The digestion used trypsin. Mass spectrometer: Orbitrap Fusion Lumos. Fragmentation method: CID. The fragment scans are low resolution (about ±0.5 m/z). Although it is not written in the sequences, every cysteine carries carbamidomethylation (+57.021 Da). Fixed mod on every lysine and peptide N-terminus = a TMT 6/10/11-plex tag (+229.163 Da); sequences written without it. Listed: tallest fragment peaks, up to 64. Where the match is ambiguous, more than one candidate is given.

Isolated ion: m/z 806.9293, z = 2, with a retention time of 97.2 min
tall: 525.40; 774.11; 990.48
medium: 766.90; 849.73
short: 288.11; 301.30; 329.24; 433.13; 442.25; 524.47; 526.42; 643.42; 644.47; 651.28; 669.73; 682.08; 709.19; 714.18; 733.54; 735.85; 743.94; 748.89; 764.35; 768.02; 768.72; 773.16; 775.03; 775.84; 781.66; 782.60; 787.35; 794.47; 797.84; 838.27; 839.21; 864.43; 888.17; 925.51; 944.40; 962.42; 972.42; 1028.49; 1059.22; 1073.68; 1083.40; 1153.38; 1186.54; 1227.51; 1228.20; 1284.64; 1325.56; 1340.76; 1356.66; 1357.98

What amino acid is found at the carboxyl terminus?
Residue: arginine (R).

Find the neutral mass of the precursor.
A neutral mass of 1611.844 Da follows from (m/z − 1.00728) × 2.

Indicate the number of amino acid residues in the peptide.
A total of 11 residues.

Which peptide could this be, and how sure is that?
VLT(ph)PELYAELR, probability 0.99

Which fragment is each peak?
288.11: y2, 329.24: b1, 525.40: b3-H3PO4, 526.42: b3-H3PO4 isotope, 764.35: y6, 797.84: precursor-H2O 2+, 864.43: b6-H3PO4, 962.42: b6, 990.48: y8, 1073.68: y9-H3PO4, 1186.54: y10-H3PO4, 1227.51: b9-H3PO4, 1325.56: b9, 1340.76: b10-H3PO4